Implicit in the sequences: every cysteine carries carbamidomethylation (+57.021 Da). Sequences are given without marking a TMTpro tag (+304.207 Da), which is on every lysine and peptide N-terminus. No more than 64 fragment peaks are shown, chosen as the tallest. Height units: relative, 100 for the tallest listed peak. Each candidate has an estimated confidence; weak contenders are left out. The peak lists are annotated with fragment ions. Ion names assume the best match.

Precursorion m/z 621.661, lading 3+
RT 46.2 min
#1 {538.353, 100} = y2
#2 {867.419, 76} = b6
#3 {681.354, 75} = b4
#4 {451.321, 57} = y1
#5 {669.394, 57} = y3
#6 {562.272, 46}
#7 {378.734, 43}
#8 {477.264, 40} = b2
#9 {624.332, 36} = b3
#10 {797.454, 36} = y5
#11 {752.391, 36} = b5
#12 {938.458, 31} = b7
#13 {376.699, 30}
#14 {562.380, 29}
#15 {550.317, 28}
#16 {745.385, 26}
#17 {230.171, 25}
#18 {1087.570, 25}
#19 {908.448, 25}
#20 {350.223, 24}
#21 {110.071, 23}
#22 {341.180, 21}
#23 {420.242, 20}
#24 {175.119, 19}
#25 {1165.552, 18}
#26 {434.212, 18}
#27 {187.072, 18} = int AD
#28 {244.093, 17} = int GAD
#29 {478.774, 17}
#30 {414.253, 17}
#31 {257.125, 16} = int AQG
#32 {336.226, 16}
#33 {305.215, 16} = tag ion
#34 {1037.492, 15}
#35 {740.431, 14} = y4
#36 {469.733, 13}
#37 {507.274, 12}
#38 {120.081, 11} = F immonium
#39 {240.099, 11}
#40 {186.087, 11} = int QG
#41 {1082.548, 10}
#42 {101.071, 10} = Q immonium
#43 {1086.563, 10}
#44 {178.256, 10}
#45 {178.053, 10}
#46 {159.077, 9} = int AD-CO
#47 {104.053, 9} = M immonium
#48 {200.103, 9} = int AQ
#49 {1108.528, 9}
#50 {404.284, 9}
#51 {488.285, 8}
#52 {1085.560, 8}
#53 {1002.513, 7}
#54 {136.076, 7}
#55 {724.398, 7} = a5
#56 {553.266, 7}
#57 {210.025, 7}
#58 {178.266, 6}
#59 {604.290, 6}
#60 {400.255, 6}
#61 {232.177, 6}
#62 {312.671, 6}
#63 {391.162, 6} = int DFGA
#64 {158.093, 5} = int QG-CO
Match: GDFGADAQGAMSK 99%
Mods: only the fixed ones
Calculated mass: 1861.9489 Da
Protein's organism: Mus musculus
Observed mass: 1861.961 Da
Order not fixed by the main ion series: G1-D2

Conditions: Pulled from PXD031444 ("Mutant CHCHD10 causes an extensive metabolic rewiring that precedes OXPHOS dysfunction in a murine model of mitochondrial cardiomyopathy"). Source organism: Mus musculus. Sample conditions: material: heart. Peptides were generated by digestion with trypsin. Acquisition: HCD on Orbitrap Fusion Lumos.